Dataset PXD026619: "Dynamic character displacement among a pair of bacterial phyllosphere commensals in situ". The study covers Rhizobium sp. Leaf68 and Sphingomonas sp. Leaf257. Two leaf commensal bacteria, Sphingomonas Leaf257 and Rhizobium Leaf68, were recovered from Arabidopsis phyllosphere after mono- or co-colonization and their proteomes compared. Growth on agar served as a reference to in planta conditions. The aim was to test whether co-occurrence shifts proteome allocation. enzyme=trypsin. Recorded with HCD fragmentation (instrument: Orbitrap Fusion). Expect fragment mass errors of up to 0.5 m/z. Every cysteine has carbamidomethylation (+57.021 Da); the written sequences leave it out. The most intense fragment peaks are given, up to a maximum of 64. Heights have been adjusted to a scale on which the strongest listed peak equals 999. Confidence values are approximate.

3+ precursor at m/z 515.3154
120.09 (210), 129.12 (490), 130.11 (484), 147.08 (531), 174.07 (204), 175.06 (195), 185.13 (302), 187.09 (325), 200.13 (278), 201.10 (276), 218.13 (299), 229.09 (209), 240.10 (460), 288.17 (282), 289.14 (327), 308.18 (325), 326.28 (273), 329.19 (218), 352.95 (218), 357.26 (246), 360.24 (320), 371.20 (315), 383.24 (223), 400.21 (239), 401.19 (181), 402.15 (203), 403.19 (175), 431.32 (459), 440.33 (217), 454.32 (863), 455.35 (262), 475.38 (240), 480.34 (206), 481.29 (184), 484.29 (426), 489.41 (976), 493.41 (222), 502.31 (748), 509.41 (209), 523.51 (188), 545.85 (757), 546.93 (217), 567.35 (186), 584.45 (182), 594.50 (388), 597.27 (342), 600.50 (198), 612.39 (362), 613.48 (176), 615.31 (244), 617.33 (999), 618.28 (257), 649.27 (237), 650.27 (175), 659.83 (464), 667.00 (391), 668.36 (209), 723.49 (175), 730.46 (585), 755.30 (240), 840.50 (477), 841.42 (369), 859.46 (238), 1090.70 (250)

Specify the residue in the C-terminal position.
Lysine, written K.

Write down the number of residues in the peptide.
It has 14 residues.

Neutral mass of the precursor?
1542.924 Da [(m/z − 1.00728) × 3].

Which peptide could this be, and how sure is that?
RLGITAIDHIPPLK (prob. 99%)

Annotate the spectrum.
129.12 a1 or y1-H2O; 147.08 y1; 352.95 y6^2; 357.26 y3; 440.33 b4; 454.32 y4; 455.35 y4 isotope; 480.34 b9-H2O^2; 489.41 b9^2; 493.41 y9-H2O^2; 502.31 y9^2; 509.41 parent-H2O^3; 545.85 b10^2; 567.35 y5; 594.50 b11^2; 600.50 y11-H2O^2; 612.39 b6; 613.48 b6 isotope; 840.50 b8; 1090.70 b10